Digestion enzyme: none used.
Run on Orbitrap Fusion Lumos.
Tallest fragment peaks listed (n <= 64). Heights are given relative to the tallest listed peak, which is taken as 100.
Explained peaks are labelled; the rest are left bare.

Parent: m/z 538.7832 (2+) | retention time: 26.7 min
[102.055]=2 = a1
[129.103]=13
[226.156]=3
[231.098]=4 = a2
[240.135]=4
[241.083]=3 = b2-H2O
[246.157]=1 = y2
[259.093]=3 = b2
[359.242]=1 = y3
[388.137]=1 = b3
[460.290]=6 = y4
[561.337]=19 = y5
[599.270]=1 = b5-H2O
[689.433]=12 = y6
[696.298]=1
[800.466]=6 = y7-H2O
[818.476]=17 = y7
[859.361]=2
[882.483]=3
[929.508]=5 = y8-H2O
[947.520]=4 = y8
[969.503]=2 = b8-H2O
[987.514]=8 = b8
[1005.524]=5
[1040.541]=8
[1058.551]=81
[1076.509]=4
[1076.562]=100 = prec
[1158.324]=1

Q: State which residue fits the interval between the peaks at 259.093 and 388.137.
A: The peaks are 129.044 apart, matching glutamate (E) with residue mass 129.043.

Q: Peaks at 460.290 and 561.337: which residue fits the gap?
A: The match is threonine (T): gap 101.047, residue mass 101.048.

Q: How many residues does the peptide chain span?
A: 9 residues in total.

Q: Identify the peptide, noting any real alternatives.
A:
- EEEKTTLRA | 99%

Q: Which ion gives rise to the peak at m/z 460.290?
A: The m/z 460.290 peak is y4, meaning the last 4 residues (TLRA), charge 1+.

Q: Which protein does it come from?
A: Importin-11 (IPO11, Q9UI26), residues 84 to 92.

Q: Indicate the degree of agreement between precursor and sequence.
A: Theoretical m/z 538.7828; mass error +0.8 ppm.

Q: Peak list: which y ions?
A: y2, y3, y4, y5, y6, y7 and y8.